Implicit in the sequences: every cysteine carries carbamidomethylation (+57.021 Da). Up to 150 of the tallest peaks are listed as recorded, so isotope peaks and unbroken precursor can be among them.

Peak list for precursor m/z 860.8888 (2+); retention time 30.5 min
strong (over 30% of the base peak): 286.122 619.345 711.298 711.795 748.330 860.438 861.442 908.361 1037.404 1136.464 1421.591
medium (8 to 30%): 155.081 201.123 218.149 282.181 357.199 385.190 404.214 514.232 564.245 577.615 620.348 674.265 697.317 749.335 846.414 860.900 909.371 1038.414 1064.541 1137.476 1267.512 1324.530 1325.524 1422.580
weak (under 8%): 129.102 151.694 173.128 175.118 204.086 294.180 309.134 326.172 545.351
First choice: LSVPGMVECPSCGEAK [99%]
Matched intensity: 63%
Bond coverage: 11 of 15
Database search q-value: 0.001
Order taken from the database: L1-S2, P10-S11, G13-E14, A15-K16
Ions assigned: y2 = 218.149; y4 = 404.214; y5 = 564.245; y7 = 748.330; y8 = 908.361; y9 = 1037.404; y10 = 1136.464; y11 = 1267.512; y12 = 1324.530; y13 = 1421.591; y13 2+ = 711.298; b2 = 201.123; y1-H2O = 129.102; b3-H2O = 282.181; a2 = 173.128; int PG = 155.081; int PGM = 286.122; int VPGM = 385.190; int PGMVE = 514.232; int PGMVEC = 674.265; y13 2+ isotope = 711.795; y7 isotope = 749.335; y8 isotope = 909.371; y9 isotope = 1038.414; y10 isotope = 1137.476; y12 isotope = 1325.524

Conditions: Protein cleavage by trypsin. Mass spectrometer Q Exactive HF, fragmentation HCD.